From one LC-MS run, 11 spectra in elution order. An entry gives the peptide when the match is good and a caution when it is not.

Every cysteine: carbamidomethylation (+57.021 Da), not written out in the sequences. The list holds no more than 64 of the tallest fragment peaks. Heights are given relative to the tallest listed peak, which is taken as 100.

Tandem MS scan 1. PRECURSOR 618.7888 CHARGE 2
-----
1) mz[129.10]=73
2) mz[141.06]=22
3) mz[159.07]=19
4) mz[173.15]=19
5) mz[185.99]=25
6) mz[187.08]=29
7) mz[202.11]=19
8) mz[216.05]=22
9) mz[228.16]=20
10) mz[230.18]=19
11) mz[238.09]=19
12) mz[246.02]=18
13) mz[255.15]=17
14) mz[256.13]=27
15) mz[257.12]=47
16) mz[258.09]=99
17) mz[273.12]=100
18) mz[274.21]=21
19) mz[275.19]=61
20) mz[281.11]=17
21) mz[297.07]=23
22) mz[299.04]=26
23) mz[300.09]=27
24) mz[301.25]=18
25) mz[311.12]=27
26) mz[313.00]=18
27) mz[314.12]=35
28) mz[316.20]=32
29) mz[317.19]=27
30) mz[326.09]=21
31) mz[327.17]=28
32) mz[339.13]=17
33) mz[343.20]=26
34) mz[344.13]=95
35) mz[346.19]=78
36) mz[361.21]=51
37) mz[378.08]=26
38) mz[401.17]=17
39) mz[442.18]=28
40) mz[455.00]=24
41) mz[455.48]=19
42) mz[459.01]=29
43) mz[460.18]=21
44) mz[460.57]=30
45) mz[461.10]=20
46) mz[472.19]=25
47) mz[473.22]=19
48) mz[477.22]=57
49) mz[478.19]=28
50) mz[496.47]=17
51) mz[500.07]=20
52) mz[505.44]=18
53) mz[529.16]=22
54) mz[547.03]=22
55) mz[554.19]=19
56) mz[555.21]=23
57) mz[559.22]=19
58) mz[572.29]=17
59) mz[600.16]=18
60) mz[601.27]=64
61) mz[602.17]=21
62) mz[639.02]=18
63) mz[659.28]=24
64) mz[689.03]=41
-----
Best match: unassigned

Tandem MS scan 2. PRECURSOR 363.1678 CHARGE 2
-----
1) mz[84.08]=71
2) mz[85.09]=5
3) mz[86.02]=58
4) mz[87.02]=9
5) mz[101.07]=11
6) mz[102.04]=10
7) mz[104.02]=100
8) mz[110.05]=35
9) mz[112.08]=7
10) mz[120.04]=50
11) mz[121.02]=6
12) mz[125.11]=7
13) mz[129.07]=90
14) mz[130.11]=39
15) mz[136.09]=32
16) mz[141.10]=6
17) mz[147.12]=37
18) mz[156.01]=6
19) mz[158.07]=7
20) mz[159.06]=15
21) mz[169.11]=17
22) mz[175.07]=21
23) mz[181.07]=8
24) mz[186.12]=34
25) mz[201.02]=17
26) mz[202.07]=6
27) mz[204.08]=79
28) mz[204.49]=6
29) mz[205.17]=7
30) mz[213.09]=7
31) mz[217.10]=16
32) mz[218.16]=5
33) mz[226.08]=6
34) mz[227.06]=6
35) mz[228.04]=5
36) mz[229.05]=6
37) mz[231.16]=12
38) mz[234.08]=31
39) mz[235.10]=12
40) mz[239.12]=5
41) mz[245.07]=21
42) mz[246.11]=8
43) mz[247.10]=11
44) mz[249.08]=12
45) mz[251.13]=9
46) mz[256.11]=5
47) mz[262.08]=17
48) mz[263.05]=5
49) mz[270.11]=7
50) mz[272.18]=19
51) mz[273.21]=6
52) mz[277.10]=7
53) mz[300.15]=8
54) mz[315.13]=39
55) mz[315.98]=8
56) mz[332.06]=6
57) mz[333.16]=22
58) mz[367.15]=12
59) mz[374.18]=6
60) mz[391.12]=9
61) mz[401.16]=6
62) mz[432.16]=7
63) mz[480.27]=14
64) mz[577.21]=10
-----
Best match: none found

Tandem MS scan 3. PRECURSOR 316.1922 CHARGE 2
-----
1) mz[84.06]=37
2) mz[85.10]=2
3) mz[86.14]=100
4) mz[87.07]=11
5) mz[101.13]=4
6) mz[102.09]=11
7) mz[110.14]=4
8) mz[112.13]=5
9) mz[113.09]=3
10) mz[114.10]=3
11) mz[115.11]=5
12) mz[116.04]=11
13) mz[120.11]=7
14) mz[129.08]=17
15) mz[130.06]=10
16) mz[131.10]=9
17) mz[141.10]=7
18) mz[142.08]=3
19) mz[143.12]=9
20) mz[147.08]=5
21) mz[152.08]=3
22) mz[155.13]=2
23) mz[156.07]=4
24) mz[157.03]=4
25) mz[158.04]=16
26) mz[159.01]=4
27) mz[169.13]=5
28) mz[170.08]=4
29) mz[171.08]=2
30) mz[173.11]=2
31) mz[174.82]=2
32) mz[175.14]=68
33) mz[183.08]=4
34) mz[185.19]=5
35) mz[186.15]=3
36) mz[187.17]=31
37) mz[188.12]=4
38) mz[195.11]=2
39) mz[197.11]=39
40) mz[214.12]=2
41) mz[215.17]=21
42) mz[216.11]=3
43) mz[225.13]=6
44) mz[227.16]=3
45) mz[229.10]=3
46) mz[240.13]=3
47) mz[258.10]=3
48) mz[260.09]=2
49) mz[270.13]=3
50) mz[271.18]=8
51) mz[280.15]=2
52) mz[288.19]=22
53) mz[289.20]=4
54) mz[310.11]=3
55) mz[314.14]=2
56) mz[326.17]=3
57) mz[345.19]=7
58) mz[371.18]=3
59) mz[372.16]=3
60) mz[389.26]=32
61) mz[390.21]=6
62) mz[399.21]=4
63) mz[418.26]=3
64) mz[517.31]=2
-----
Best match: unknown

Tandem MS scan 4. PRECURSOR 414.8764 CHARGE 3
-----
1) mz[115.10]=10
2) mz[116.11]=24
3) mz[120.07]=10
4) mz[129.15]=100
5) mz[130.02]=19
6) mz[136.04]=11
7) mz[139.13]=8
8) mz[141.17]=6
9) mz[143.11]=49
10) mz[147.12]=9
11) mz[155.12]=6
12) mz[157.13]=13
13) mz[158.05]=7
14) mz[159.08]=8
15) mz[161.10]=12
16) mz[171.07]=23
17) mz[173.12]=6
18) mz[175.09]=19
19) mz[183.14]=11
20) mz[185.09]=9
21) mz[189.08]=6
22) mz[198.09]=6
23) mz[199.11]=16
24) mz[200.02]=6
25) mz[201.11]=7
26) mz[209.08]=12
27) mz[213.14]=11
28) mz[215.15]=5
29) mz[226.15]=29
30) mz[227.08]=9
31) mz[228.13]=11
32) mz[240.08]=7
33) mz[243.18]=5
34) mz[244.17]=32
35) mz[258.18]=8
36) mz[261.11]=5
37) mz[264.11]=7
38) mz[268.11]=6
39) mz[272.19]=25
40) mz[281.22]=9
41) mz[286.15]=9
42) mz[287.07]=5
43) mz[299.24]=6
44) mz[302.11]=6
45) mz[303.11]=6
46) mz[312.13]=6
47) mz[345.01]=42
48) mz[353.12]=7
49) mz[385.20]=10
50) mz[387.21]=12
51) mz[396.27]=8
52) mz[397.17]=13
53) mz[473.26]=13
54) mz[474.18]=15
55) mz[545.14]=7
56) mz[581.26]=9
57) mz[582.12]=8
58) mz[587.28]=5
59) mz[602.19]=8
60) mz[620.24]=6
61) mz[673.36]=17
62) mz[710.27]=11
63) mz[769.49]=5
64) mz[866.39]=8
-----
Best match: none found

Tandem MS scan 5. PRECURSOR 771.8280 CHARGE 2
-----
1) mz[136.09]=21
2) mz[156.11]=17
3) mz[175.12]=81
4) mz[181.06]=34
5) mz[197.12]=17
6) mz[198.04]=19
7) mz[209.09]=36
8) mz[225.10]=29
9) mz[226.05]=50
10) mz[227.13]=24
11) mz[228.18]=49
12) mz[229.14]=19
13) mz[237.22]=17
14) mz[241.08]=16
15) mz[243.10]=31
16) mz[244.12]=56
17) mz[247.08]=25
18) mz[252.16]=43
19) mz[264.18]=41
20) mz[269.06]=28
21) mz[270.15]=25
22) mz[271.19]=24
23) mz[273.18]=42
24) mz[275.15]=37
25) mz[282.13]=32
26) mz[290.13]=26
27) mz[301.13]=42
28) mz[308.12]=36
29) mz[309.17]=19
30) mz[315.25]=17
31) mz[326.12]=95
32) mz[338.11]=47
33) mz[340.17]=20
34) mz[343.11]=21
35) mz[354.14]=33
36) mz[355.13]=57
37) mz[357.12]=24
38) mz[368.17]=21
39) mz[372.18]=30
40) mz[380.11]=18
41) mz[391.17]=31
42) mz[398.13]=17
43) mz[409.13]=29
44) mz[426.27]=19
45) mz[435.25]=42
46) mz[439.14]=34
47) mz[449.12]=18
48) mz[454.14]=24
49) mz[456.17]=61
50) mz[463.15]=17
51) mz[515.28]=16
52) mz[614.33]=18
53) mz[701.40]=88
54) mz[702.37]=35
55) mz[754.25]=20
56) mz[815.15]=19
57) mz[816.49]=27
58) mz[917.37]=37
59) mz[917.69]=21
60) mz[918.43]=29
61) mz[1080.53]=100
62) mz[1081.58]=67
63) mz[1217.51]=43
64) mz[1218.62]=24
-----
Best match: QNEVENLEMHNEG
Probability: 75%
Fragment assignments: 225.10 [b2-H2O]; 226.05 [b2-NH3]; 243.10 [b2]; 354.14 [b3-H2O]; 355.13 [b3-NH3]; 372.18 [b3]; 454.14 [b4-NH3]; 456.17 [y4]

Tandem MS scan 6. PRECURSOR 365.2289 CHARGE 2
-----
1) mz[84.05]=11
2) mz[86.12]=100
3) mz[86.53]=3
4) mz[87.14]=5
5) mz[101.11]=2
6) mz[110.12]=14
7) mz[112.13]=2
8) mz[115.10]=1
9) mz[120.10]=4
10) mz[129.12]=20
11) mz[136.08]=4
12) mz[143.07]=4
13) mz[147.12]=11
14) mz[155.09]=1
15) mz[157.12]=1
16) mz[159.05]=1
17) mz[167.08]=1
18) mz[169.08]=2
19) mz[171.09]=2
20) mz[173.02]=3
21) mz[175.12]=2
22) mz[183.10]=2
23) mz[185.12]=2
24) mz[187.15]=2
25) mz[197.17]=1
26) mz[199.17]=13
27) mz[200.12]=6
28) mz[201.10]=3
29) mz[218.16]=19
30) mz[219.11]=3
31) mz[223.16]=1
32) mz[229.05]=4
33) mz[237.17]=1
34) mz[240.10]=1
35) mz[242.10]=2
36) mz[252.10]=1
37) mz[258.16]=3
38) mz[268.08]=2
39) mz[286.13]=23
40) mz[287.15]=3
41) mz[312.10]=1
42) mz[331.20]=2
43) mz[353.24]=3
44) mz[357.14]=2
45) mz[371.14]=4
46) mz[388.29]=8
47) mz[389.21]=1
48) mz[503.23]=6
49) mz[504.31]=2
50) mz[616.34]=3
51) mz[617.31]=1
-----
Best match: LLDGLAK
Probability: 95%
Fragment assignments: 129.12 [y1-H2O]; 147.12 [y1]; 199.17 [a2]; 218.16 [y2]; 388.29 [y4]; 389.21 [y4+i]; 503.23 [y5]; 504.31 [y5+i]; 616.34 [y6]; 617.31 [y6+i]

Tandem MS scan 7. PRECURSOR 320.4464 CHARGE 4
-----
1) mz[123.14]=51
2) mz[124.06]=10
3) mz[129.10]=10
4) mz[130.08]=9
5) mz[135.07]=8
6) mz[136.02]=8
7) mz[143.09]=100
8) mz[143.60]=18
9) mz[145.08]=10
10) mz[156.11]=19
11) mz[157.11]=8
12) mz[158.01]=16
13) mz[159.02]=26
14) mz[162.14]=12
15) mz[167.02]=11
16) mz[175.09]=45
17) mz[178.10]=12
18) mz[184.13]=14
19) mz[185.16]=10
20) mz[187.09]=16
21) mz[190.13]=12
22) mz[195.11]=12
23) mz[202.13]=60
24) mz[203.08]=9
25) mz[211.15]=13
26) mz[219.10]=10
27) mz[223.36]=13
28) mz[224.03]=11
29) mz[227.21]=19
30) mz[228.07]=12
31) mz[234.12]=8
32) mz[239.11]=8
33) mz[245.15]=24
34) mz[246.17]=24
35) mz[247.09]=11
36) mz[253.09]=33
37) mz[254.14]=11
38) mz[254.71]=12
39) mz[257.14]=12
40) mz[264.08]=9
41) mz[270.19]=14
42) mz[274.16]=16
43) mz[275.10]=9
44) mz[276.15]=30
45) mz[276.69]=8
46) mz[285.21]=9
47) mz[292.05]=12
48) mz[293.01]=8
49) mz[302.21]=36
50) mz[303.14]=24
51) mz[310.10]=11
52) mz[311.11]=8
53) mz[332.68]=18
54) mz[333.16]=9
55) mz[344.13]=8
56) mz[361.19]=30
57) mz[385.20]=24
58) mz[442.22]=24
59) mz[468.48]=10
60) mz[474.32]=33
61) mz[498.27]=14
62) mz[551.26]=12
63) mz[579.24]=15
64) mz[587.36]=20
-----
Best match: IRIDGHLISVR
Probability: 95%
Fragment assignments: 175.09 [y1]; 257.14 [y2-NH3]; 270.19 [b2]; 274.16 [y2]; 344.13 [y3-NH3]; 361.19 [y3]; 474.32 [y4]; 498.27 [b4]; 587.36 [y5]

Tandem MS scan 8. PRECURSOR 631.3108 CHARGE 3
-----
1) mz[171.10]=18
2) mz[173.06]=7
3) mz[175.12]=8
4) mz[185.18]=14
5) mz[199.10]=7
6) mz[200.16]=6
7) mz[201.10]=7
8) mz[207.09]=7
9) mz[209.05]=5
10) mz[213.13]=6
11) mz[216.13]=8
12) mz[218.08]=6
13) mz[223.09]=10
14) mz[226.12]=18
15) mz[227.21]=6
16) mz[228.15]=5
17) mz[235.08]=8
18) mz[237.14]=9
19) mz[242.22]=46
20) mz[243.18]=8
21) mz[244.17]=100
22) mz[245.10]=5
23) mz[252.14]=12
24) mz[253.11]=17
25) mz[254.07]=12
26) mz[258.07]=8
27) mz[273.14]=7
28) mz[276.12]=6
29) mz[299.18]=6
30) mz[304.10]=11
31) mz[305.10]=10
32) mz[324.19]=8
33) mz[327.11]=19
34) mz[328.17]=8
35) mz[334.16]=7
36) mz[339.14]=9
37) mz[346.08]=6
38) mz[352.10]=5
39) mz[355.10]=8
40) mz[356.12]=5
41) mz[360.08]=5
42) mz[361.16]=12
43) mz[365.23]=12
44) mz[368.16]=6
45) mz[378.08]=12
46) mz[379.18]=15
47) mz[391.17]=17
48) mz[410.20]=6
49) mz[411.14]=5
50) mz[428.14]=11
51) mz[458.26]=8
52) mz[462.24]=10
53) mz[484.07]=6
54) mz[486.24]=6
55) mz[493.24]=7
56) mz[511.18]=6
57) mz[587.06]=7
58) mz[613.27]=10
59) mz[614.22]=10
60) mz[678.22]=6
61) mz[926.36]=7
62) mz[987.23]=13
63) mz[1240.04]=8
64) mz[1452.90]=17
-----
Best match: unassigned

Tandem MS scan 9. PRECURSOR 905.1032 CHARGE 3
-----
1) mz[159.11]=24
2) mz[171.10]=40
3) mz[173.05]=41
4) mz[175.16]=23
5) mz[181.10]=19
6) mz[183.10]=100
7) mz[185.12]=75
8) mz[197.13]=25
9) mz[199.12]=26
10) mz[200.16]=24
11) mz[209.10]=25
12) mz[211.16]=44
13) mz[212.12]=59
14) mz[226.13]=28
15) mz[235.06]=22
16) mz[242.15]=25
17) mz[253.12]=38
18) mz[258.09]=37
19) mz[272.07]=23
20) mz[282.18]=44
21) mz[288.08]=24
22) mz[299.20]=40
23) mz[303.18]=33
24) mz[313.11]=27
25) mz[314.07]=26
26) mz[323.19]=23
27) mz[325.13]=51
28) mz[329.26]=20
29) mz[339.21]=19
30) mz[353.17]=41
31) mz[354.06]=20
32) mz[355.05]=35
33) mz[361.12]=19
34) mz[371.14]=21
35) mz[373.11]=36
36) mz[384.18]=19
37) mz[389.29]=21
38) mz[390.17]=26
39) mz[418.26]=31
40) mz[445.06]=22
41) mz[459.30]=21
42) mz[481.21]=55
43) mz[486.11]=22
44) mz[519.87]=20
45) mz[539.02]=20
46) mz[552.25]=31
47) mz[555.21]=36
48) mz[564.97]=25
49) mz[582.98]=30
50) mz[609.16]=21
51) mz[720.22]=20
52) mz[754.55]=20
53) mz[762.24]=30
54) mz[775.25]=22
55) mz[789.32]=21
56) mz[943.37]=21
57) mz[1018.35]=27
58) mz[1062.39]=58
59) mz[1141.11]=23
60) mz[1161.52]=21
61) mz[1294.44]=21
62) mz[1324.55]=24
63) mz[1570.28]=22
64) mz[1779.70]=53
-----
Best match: unassigned

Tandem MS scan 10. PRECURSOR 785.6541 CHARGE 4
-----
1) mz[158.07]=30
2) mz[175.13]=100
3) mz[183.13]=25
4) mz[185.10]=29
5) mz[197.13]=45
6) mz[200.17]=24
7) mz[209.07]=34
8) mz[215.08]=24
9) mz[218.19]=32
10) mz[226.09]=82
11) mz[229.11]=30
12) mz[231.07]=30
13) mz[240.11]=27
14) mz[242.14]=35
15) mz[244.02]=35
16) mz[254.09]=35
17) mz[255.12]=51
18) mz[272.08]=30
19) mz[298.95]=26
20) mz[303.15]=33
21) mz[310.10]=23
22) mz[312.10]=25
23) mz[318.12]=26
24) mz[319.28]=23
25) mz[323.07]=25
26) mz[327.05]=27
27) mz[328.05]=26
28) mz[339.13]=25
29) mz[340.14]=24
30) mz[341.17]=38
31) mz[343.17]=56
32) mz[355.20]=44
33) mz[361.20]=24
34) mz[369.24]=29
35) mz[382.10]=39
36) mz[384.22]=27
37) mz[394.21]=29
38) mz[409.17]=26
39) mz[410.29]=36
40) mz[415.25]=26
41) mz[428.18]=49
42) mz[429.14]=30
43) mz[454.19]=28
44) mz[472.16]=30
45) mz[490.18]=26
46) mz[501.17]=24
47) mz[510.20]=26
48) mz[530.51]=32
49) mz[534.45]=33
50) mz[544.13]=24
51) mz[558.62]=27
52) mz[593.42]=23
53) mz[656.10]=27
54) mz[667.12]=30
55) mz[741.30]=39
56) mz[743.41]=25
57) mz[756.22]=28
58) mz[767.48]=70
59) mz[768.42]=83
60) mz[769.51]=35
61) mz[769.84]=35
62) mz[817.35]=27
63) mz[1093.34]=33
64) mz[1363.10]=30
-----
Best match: unidentified

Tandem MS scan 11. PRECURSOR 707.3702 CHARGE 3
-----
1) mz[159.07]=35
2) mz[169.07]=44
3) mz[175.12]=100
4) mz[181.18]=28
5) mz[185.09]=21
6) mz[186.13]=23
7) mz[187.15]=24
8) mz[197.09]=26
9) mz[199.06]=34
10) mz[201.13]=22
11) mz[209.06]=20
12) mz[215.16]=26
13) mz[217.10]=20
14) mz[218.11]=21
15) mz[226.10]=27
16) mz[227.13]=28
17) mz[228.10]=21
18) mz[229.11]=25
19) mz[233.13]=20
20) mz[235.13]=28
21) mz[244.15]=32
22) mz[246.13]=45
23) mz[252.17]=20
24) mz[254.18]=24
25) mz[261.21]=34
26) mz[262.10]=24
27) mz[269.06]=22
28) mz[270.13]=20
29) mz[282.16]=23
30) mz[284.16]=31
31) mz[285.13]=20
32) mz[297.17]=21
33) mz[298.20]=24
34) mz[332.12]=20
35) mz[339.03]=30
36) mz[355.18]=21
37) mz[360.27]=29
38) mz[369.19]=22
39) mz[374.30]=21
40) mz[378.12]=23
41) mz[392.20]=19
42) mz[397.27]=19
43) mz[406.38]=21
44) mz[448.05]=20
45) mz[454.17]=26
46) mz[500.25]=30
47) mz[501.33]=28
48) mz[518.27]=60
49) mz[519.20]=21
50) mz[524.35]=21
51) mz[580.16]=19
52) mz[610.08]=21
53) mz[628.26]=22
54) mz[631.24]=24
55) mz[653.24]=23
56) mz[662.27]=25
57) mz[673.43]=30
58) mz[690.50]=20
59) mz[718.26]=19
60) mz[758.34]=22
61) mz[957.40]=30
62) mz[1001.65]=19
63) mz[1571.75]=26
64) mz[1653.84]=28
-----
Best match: unassigned

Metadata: Material from Escherichia coli was analysed. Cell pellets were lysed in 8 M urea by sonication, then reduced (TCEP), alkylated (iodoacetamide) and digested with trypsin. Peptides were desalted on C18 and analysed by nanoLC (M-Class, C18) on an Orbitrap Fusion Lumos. Conditions of this sample: material: cells. The enzyme used for digestion was trypsin. Spectra from Orbitrap Fusion Lumos. Expect fragment mass errors of up to 0.5 m/z.